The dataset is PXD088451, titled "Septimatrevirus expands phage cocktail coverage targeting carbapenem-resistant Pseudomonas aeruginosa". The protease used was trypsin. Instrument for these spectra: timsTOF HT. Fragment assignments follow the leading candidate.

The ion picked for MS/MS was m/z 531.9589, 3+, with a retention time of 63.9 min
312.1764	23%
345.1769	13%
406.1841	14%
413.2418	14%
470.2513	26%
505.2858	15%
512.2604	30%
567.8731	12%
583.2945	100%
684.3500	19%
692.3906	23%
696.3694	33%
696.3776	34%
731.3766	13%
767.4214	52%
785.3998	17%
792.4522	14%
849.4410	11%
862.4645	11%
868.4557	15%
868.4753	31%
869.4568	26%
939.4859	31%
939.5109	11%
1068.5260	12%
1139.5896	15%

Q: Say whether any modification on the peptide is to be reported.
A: None.

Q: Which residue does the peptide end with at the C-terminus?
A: Residue: arginine (R).

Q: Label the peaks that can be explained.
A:
- y2 +HR, 312.1764
- y4 +AE, 512.2604
- y5 +A, 583.2945
- y6 +I, 696.3776
- y7 +A, 767.4214
- y8 +T, 868.4557
- y9 +A, 939.5109
- y9(2+), 470.2513
- y10 +E, 1068.5260
- y11 +A, 1139.5896
- y13(2+) +EV, 684.3500
- LEVA internal, 413.2418

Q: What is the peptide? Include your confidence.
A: LLEVAEATAIAAEHR
Conf.: 0.99

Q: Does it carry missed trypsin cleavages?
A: No missed sites.

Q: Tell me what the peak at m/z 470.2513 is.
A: For m/z 470.2513, the assignment is y9(2+): the last 9 residues (ATAIAAEHR), charge 2+.

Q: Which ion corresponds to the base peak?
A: The m/z 583.2945 peak is y5, meaning the last 5 residues (AAEHR), charge 1+.